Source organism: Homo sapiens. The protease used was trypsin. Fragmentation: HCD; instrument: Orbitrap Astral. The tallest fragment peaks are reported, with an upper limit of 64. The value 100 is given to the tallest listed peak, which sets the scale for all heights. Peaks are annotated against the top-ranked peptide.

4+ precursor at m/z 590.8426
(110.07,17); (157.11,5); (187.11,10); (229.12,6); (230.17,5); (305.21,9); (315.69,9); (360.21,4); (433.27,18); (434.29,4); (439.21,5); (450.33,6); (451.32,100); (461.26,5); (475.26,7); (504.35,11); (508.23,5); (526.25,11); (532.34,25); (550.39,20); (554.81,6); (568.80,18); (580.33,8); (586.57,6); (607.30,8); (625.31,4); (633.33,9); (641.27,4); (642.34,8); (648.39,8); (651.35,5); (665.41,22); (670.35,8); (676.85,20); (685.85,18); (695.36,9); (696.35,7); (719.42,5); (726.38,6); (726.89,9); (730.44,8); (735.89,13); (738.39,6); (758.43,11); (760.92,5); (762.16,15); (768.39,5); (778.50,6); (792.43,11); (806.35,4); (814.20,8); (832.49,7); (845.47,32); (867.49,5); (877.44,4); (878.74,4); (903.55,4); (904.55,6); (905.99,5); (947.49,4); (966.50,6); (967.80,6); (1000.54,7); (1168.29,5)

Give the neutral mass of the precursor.
Applying (m/z − 1.00728) × 4 yields 2359.341 Da.

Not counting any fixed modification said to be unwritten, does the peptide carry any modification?
Yes. Modification list: a TMTpro tag on the N-terminus and a TMTpro tag on K16.

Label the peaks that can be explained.
- 451.32: y1 +K[+304.2071]
- 550.39: y2 +V
- 665.41: y3 +D
- 778.50: y4 +L
- 433.27: b1 +[+304.2071]-Q
- 532.34: b2 +V
- 730.44: b4 +PT
- 845.47: b5 +D
- 568.80: b8++ +PGH
- 642.34: b9++ +F
- 685.85: b10++ +S
- 905.99: b14++
- 434.29: y1-NH3
- 648.39: y3-NH3
- 633.33: b9-H2O++
- 676.85: b10-H2O++
- 726.38: b11-H2O++
- 504.35: a2
- 187.11: internal SV
- 229.12: internal LD
- 439.21: internal PGHF
- 625.31: internal PGHFSV
- 110.07: H immonium
- 305.21: cleaved tag

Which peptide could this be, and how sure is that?
[+304.2071]-QVPTDPGHFSVLLDVK[+304.2071], very strong

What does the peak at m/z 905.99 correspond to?
m/z 905.99 represents b14++, namely the first 14 residues (QVPTDPGHFSVLLD), charge 2+.

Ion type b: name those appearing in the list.
b1, b2, b4, b5, b8, b9, b10 and b14.